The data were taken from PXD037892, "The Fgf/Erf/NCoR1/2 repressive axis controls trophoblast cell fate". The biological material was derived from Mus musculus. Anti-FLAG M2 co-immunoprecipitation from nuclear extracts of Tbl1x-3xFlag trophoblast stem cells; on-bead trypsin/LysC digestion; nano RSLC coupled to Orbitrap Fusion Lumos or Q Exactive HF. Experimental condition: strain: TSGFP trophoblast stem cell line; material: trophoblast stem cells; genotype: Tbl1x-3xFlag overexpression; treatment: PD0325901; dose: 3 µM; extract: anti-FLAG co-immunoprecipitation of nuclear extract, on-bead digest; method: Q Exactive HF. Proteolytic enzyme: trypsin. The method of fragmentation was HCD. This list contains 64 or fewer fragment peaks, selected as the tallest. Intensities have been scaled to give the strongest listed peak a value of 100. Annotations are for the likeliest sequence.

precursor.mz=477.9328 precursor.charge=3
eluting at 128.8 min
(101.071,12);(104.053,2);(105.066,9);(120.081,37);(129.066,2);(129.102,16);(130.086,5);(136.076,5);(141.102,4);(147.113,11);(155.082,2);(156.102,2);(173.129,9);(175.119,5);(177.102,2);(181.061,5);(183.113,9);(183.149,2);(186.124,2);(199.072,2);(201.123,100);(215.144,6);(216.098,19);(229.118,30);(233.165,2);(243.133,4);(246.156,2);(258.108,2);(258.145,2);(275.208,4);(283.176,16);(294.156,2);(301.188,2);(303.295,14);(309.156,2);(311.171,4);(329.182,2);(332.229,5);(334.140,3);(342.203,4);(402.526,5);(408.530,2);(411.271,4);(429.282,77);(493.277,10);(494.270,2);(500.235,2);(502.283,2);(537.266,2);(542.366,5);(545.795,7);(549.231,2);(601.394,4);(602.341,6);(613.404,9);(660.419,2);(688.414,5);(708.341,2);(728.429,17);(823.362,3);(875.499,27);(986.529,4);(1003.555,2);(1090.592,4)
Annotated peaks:
ion	m/z
y1	147.113
y2	275.208
y3	332.229
y4	429.282
y4++	215.144
y5	542.366
y6	613.404
y7	728.429
y8	875.499
y9	1003.555
y9++	502.283
y10	1090.592
y10++	545.795
y11++	602.341
b2	229.118
b3	342.203
y1-H2O	129.102
y1-NH3	130.086
y4-H2O	411.271
y9-NH3	986.529
y9-H2O++	493.277
a2	201.123
internal PG	155.082
internal GK	186.124
internal SQ	216.098
internal PGK	283.176
internal LSQ-H2O	311.171
internal LSQ	329.182
internal FDA	334.140
Q immonium	101.071
F immonium	120.081
Candidates:
1) DLLSQFDAIPGKK | near certain, 99%
PTMs: none
Molecular formula: C65H106N16O20
Monoisotopic mass: 1430.7769 Da
Cleavages seen: 11 of 12
Order taken from the database: D1-L2